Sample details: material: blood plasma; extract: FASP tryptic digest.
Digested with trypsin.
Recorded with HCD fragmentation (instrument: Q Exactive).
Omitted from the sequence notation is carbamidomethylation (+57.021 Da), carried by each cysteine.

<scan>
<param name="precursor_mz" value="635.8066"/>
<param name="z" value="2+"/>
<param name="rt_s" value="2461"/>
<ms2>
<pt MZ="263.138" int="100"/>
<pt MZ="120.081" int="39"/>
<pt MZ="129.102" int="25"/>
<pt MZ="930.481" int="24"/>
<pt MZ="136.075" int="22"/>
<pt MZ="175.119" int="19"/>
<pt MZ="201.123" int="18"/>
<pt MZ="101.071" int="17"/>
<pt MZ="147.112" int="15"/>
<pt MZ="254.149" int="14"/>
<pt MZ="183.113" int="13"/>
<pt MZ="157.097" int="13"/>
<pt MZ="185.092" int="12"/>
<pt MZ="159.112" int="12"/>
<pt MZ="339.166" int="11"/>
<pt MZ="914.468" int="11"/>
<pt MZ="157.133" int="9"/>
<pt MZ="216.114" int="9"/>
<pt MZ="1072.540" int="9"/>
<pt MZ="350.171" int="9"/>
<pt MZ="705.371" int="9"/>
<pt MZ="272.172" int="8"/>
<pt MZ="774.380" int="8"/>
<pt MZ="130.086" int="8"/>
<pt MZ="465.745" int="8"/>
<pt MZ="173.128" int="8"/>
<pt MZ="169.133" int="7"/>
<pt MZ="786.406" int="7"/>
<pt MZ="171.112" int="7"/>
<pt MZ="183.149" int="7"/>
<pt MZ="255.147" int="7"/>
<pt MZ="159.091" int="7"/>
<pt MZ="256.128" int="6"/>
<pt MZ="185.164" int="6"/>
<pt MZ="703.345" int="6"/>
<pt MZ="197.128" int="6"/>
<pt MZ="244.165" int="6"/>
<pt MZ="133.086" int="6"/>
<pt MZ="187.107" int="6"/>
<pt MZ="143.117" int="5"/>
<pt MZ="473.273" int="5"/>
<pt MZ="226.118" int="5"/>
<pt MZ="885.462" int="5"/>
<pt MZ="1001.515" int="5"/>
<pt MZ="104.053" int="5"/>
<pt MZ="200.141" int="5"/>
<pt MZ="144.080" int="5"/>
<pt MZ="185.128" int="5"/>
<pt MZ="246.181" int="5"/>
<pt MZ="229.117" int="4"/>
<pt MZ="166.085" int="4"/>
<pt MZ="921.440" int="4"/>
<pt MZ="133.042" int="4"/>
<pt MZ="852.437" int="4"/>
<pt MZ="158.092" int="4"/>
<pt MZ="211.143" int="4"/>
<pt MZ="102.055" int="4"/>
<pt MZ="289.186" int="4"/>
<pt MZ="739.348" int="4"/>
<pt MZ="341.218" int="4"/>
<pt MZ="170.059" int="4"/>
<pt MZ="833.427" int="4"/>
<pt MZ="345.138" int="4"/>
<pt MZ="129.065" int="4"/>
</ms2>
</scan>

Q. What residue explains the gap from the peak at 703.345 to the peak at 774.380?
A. The residue mass of alanine (A) is 71.037, which matches the gap of 71.035.

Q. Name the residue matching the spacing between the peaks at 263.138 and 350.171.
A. With a residue mass of 87.032, serine (S) matches the gap of 87.033.

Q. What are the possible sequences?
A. KVETNMAFSPF
Chance of being right: 99%

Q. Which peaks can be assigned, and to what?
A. 166.09 -> y1, 263.14 -> y2, 350.17 -> y3, 703.35 -> b6, 774.38 -> b7, 921.44 -> b8, 211.14 -> b2-NH3, 345.14 -> int. ETN, 102.06 -> immonium E, 104.05 -> immonium M, 120.08 -> immonium F

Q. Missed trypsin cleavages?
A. 1, namely after K1.